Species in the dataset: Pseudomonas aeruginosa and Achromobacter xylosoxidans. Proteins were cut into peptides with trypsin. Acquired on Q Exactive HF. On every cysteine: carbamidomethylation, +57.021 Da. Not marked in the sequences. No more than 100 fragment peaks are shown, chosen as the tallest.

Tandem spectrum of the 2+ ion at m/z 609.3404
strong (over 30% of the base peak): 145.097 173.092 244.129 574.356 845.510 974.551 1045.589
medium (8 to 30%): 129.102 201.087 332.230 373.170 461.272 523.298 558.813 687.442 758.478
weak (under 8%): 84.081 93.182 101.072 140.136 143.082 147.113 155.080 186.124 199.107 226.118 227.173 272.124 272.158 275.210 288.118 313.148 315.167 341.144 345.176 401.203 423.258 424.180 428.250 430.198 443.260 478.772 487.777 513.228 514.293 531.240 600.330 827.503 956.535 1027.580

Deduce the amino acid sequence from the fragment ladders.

Charge 2+ and m/z 609.3404 put the neutral mass of the precursor at 1216.666 Da.

y ladder as read from the C-terminus, with water plus a proton (19.018) as the base:
y1 147.113: +128.095 = K
y2 275.210: +128.097 = K
y3 332.230: +57.020 = G
y4 461.272: +129.042 = E
y5 574.356: +113.084 = L/I
y6 687.442: +113.086 = L/I
y7 758.478: +71.036 = A
y8 845.510: +87.032 = S
y9 974.551: +129.041 = E
y10 1045.589: +71.038 = A
Delta (MH+ - last y): 172.08 = a gap consistent with A + T

From a start of one proton (1.007), the b ions read from the N-terminal end:
b2 173.092: +172.085 = a gap consistent with A + T
b3 244.129: +71.037 = A
b4 373.170: +129.041 = E
b6 531.240: +158.070 = a gap consistent with A + S, or G + T

Combined: [gap 172.085]AESALLEGKK. These steps give only the mass of each gap. L = Leu or Ile.

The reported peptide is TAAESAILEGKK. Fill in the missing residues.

Gap 172.085 -> TA (172.085)
Calculated mass 1216.666 Da; observed 1216.666 Da.

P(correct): 0.99
Assigned peaks: 147.113 (y1) | 275.210 (y2) | 332.230 (y3) | 461.272 (y4) | 574.356 (y5) | 687.442 (y6) | 758.478 (y7) | 845.510 (y8) | 423.258 (y8²⁺) | 974.551 (y9) | 487.777 (y9²⁺) | 1045.589 (y10) | 523.298 (y10²⁺) | 558.813 (y11²⁺) | 173.092 (b2) | 244.129 (b3) | 373.170 (b4) | 531.240 (b6) | 129.102 (y1-H2O) | 443.260 (y4-H2O) | 827.503 (y8-H2O) | 956.535 (y9-H2O) | 478.772 (y9-H2O²⁺) | 1027.580 (y10-H2O) | 514.293 (y10-H2O²⁺) | 155.080 (b2-H2O) | 226.118 (b3-H2O) | 513.228 (b6-H2O) | 145.097 (a2) | 345.176 (a4) | 600.330 (prec-H2O²⁺) | 143.082 (internal-AA) | 186.124 (internal-GK) | 201.087 (internal-AE) | 272.124 (internal-AAE) | 272.158 (internal-SAI) | 288.118 (internal-AES) | 315.167 (internal-EGK) | 401.203 (internal-ESAI) | 428.250 (internal-LEGK) | 84.081 (immonium K-NH3)